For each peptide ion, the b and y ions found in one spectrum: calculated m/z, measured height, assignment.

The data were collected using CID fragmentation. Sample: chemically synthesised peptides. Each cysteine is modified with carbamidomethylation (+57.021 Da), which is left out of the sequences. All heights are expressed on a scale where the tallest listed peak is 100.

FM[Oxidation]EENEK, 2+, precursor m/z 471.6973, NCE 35
<peaks>
  147.1128[4] "y1"
  260.1241[4] "y4++"
  276.1554[7] "y2"
  295.1111[19] "b2"
  324.6454[2] "y5++"
  390.1983[8] "y3"
  398.1631[9] "y6++"
  424.1537[5] "b3"
  519.2409[13] "y4"
  553.1963[4] "b4"
  648.2835[100] "y5"
  667.2392[3] "b5"
  795.3189[18] "y6"
  796.2818[12] "b6"
</peaks>

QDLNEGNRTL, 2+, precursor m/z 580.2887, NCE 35
<peaks>
  233.1496[18] "y2"
  244.0928[3] "b2"
  345.1825[1] "y6++"
  357.1768[3] "b3"
  389.2507[22] "y3"
  458.7460[5] "y8++"
  464.2176[13] "b8++"
  471.2198[43] "b4"
  503.2936[13] "y4"
  514.7414[97] "b9++"
  516.2595[12] "y9++"
  560.3151[100] "y5"
  600.2624[34] "b5"
  657.2839[5] "b6"
  689.3577[89] "y6"
  771.3268[6] "b7"
  803.4006[11] "y7"
  916.4847[2] "y8"
  927.4279[47] "b8"
  1028.4756[4] "b9"
  1031.5116[2] "y9"
</peaks>

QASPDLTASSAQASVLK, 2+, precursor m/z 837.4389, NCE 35
<peaks>
  260.1969[4] "y2"
  287.1350[7] "b3"
  359.2653[6] "y3"
  445.7507[1] "y9++"
  446.2973[14] "y4"
  481.2693[5] "y10++"
  499.2147[5] "b5"
  517.3344[15] "y5"
  588.3351[2] "y12++"
  612.2988[10] "b6"
  645.3930[15] "y6"
  694.3750[70] "y14++"
  713.3464[8] "b7"
  716.4301[19] "y7"
  737.8910[36] "y15++"
  773.4096[7] "y16++"
  784.3835[10] "b8"
  803.4622[37] "y8"
  871.4156[3] "b9"
  890.4942[76] "y9"
  958.4476[4] "b10"
  961.5313[84] "y10"
  1029.4847[3] "b11"
  1062.5790[100] "y11"
  1157.5433[5] "b12"
  1175.6631[20] "y12"
  1228.5804[3] "b13"
  1290.6899[3] "y13"
  1315.6124[3] "b14"
  1387.7427[71] "y14"
  1414.6809[4] "b15"
  1474.7748[24] "y15"
  1527.7649[5] "b16"
</peaks>

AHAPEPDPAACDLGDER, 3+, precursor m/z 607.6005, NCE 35
<peaks>
  209.1033[1] "b2"
  253.6215[3] "b5++"
  280.1404[1] "b3"
  295.1506[1] "y5++"
  304.1616[8] "y2"
  359.6614[3] "b7++"
  377.1932[3] "b4"
  408.1878[8] "b8++"
  419.1885[21] "y3"
  432.6794[17] "y7++"
  443.7063[30] "b9++"
  468.1980[21] "y8++"
  476.2100[28] "y4"
  479.2249[46] "b10++"
  503.7166[4] "y9++"
  506.2358[11] "b5"
  552.2429[50] "y10++"
  559.2402[33] "b11++"
  589.2940[100] "y5"
  616.7537[3] "b12++"
  658.2828[9] "y12++"
  673.2957[42] "b13++"
  701.8065[18] "b14++"
  704.3210[20] "y6"
  718.3155[30] "b7"
  722.8041[12] "y13++"
  759.3199[17] "b15++"
  771.3304[7] "y14++"
  806.8490[5] "y15++"
  815.3682[5] "b8"
  823.8412[13] "b16++"
  864.3516[26] "y7"
  875.3785[1] "y16++"
  886.4053[13] "b9"
  935.3887[13] "y8"
  957.4424[7] "b10"
  1006.4258[1] "y9"
  1103.4786[3] "y10"
</peaks>

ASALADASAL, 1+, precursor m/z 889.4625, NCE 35
<peaks>
  343.1976[1] "b4"
  414.2347[3] "b5"
  476.2351[11] "y5"
  529.2617[13] "b6"
  547.2722[10] "y6"
  600.2988[23] "b7"
  660.3563[6] "y7"
  687.3308[30] "b8"
  731.3934[2] "y8"
  758.3679[100] "b9"
  818.4254[2] "y9"
</peaks>

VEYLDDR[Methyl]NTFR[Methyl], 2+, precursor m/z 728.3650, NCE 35
<peaks>
  229.1183[6] "b2"
  336.2030[3] "y2"
  361.2088[80] "y5++"
  392.1816[9] "b3"
  418.7223[79] "y6++"
  437.2507[4] "y3"
  476.2358[6] "y7++"
  505.2657[3] "b4"
  532.7778[6] "y8++"
  551.2936[18] "y4"
  614.3094[100] "y9++"
  620.2926[4] "b5"
  634.3013[1] "b10++"
  678.8307[4] "y10++"
  721.4104[8] "y5"
  735.3196[1] "b6"
  836.4373[2] "y6"
  905.4363[5] "b7"
  951.4643[1] "y7"
  1019.4792[3] "b8"
  1120.5270[5] "b9"
  1267.5953[19] "b10"
</peaks>

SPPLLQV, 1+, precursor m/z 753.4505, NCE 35
<peaks>
  246.1448[2] "y2"
  282.1448[3] "b3"
  359.2289[4] "y3"
  395.2289[14] "b4"
  472.3130[1] "y4"
  508.3130[82] "b5"
  569.3657[27] "y5"
  636.3715[100] "b6"
  666.4185[4] "y6"
</peaks>

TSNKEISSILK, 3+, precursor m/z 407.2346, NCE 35
<peaks>
  147.1128[15] "y1"
  187.1441[2] "y3++"
  189.0870[10] "b2"
  216.1161[2] "b4++"
  230.6601[3] "y4++"
  260.1969[18] "y2"
  274.1761[16] "y5++"
  280.6374[17] "b5++"
  330.7182[20] "y6++"
  337.1794[43] "b6++"
  373.2809[27] "y3"
  380.6954[21] "b7++"
  395.2395[81] "y7++"
  424.2114[2] "b8++"
  431.2249[9] "b4"
  459.2870[5] "y8++"
  460.3130[37] "y4"
  480.7535[10] "b9++"
  516.3084[26] "y9++"
  537.2955[7] "b10++"
  547.3450[100] "y5"
  560.2675[31] "b5"
  660.4291[13] "y6"
  673.3515[9] "b6"
  760.3835[1] "b7"
  789.4716[3] "y7"
  960.4996[1] "b9"
</peaks>

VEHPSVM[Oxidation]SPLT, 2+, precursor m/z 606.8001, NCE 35
<peaks>
  233.1496[1] "y2"
  330.2024[14] "y3"
  366.1772[9] "b3"
  417.2344[14] "y4"
  442.2025[2] "b8++"
  490.7289[15] "b9++"
  492.7446[1] "y9++"
  547.2710[100] "b10++"
  550.2620[3] "b5"
  557.2659[3] "y10++"
  564.2698[6] "y5"
  649.3304[6] "b6"
  663.3382[2] "y6"
  750.3702[1] "y7"
  796.3658[24] "b7"
  847.4230[11] "y8"
  883.3978[30] "b8"
  984.4819[2] "y9"
  1093.5347[5] "b10"
</peaks>

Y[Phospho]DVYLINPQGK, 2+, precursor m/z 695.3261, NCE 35
<peaks>
  359.0639[2] "b2"
  429.2456[27] "y4"
  458.1323[10] "b3"
  516.2979[2] "y9++"
  543.2885[100] "y5"
  621.1956[15] "b4"
  656.3726[34] "y6"
  734.2797[30] "b5"
  769.4567[32] "y7"
  847.3638[77] "b6"
  932.5200[28] "y8"
  961.4067[20] "b7"
  1031.5884[2] "y9"
  1186.5181[4] "b9"
  1243.5394[1] "b10"
</peaks>